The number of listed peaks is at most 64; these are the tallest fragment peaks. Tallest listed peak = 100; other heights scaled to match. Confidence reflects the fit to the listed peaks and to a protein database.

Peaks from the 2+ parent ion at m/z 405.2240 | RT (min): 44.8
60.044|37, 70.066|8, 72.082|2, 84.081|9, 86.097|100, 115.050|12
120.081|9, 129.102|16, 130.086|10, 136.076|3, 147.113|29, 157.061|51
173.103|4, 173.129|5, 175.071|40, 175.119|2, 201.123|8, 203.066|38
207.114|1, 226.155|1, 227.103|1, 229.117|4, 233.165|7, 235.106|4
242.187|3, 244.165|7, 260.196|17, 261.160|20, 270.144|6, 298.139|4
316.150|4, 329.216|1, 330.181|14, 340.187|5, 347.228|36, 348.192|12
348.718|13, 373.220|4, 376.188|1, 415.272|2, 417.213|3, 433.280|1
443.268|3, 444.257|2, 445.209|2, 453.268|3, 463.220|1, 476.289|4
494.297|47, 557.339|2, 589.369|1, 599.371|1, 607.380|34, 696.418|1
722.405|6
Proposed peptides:
#1 SDLFSLK	0.99
PTMs: none | Molecular formula: C37H60N8O12 | Monoisotopic mass: 808.4331 Da | Error: +0.5 ppm | Share of listed intensity explained: 79% | Bonds covered: 6 of 6 | Protein match: L-xylulose reductase (SMACR_05842, A0A8S8ZL83) | Position in protein: 16-22 | Species: Sordaria macrospora | Measured neutral mass: 808.433 Da | Order not shown by the fragments: none
Matched peaks:
147.113	y1+
260.196	y2+
347.228	y3+
494.297	y4+
607.380	y5+
722.405	y6+
203.066	b2+
316.150	b3+
463.220	b4+
129.102	y1-H2O+
130.086	y1-NH3+
242.187	y2-H2O+
329.216	y3-H2O+
476.289	y4-H2O+
589.369	y5-H2O+
298.139	b3-H2O+
445.209	b4-H2O+
60.044	a1+
175.071	a2+
173.129	int. SL-CO
201.123	int. SL
207.114	int. FS-CO
229.117	int. DL
233.165	int. LF-CO
235.106	int. FS
261.160	int. LF
330.181	int. LFS-H2O
348.192	int. LFS
376.188	int. DLF
84.081	immonium K-NH3
86.097	immonium L/I
120.081	immonium F

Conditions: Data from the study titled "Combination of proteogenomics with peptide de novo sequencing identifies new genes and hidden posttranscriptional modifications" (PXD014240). Origin (species): Sordaria macrospora. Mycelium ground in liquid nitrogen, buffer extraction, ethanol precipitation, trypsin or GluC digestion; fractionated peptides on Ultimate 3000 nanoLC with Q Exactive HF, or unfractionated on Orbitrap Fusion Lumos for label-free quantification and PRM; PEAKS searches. Experimental condition: strain: R19027 (wild type); genotype: wild type; genome: PRJNA391581; material: mycelium; time: 7 days; medium: BMM liquid medium; method: trypsin digestion, pH 8. The proteins underwent trypsin digestion.